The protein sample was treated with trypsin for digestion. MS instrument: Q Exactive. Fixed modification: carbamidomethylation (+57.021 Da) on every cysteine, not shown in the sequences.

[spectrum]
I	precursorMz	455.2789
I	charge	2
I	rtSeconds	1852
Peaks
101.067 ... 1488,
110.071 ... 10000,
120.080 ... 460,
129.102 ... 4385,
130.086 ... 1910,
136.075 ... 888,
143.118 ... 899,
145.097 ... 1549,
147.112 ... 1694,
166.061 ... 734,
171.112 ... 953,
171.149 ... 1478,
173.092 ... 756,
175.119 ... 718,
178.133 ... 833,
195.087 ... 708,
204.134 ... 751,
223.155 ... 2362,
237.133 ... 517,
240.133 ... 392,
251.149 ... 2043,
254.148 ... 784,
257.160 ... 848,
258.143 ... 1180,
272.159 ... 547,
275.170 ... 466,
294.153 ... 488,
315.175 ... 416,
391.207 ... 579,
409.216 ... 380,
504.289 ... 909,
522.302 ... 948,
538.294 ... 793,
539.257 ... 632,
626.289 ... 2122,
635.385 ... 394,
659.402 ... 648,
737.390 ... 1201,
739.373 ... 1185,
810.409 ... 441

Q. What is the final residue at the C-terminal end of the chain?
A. Lysine [K].

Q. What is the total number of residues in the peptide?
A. Peptide length = 8 residues.

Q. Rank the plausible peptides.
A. HLGTLLQK - very strong

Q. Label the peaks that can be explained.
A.
immonium H	110.071
y1-H2O	129.102
a2	223.155
b2	251.149
y1-NH3	130.086
y1	147.112
y2-NH3	258.143
int. LG	171.112
b5	522.302
b5-H2O	504.289
int. LG-CO	143.118
y2-H2O	257.160
int. LGT-H2O	254.148
y6	659.402
b4-H2O	391.207
int. LGT	272.159
y2	275.170
b6	635.385
b4	409.216

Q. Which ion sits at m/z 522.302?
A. m/z 522.302 represents b5, namely the first 5 residues (HLGTL), charge 1+.